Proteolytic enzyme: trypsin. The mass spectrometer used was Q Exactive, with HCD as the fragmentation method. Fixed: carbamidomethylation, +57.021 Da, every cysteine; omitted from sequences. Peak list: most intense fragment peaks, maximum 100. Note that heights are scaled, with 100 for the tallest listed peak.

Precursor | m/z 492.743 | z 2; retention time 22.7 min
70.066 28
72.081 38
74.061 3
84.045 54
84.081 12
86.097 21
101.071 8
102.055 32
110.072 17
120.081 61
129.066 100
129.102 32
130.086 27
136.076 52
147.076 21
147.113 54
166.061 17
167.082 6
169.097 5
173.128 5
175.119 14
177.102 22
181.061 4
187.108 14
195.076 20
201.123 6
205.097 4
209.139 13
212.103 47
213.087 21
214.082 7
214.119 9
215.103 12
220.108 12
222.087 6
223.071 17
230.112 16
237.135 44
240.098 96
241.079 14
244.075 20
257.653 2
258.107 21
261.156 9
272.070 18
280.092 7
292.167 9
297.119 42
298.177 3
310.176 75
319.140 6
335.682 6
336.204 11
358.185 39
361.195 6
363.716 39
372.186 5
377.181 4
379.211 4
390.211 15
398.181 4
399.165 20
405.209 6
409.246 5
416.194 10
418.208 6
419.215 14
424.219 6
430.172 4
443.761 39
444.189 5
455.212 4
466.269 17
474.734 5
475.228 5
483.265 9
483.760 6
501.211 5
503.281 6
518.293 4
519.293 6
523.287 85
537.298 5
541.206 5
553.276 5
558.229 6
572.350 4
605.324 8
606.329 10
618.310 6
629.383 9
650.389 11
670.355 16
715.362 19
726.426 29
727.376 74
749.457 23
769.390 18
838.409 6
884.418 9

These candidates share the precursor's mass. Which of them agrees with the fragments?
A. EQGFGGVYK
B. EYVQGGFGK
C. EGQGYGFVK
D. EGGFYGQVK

Select A (EQGFGGVYK).

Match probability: 99%
Peaks accounted for: {"72.08": "imm(V)", "84.05": "imm(E-H2O)", "84.08": "imm(K-NH3)", "101.07": "imm(Q)", "102.06": "a1", "120.08": "imm(F)", "129.10": "y1-H2O", "130.09": "y1-NH3", "136.08": "imm(Y)", "147.11": "y1", "177.10": "internal-GF-CO", "205.10": "internal-GF", "214.12": "internal-GGV", "230.11": "a2", "240.10": "b2-H2O", "241.08": "b2-NH3", "258.11": "b2", "292.17": "y2-H2O", "297.12": "b3-H2O", "310.18": "y2", "319.14": "internal-GFGG", "335.68": "y6(2+)", "377.18": "internal-GGVY", "409.25": "y3", "444.19": "b4-H2O", "466.27": "y4", "501.21": "b5-H2O", "523.29": "y5", "558.23": "b6-H2O", "670.36": "y6", "727.38": "y7", "838.41": "y8-NH3"}
Further peaks fit a co-eluting peptide: VHVILNYK [z=2] - b2 237.14, b3 336.20, y3 424.22, y5 650.39, y6 749.46